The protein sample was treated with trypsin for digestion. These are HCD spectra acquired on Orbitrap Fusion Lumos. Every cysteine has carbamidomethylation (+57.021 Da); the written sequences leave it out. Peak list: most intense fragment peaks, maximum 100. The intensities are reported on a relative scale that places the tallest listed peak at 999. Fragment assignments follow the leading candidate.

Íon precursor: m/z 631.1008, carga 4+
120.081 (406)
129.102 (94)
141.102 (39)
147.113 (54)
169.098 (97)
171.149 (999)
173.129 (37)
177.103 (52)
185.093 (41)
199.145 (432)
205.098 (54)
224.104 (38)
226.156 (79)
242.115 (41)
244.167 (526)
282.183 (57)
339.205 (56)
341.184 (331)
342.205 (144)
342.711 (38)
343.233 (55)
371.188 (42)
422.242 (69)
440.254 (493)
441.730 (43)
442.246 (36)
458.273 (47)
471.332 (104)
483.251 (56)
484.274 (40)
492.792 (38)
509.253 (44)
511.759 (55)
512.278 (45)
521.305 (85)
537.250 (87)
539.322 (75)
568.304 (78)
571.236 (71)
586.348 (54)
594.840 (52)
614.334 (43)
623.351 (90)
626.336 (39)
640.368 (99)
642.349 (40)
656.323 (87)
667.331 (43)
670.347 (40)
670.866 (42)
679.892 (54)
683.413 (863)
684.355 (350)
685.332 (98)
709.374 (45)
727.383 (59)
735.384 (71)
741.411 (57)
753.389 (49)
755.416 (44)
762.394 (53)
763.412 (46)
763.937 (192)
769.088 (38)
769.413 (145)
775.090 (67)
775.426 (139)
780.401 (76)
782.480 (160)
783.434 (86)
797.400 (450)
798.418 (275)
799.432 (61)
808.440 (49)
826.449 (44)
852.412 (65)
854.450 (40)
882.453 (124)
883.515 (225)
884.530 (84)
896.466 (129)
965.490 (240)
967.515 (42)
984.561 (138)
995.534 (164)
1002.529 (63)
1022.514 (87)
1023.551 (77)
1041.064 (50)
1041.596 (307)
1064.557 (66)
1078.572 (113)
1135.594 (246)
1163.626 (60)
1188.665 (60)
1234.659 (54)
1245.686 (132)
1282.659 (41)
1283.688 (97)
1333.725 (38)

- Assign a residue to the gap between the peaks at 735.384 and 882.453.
  The difference is 147.069, which corresponds to phenylalanine (F), residue mass 147.068.

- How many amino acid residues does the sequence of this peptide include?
  24 residues in total.

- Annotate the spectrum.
  120.081: immonium F
129.102: y1-H2O
141.102: int(PA-CO)
147.113: y1
169.098: int(PA)
171.149: a2
177.103: int(GF-CO)
199.145: b2
205.098: int(GF)
226.156: y2-H2O
244.167: y2
282.183: int(IPA)
339.205: int(PALG)
341.184: int(PDK)
342.205: y6^2
343.233: y3
440.254: int(VPDK)
441.730: b8^2
471.332: y4
484.274: y9-NH3^2
492.792: y9^2
521.305: y10^2
586.348: y5
594.840: y11^2
614.334: y12-H2O^2
623.351: y12^2
679.892: y13^2
683.413: y6
735.384: b7
755.416: y15-NH3^2
763.937: y15^2
769.413: b15^2
775.090: y22^3
775.426: y22^3 iso1
782.480: y7
854.450: a8
882.453: b8
883.515: y8
984.561: y9
995.534: b9
1041.596: y10
1163.626: b11
1188.665: y11
1245.686: y12
1333.725: b13

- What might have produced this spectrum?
  VVLNDGHFIPALGFGTTVPDKVPK (0.99)

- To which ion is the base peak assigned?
  The m/z 171.149 peak is a2, meaning the first 2 residues (VV), charge 1+, minus CO.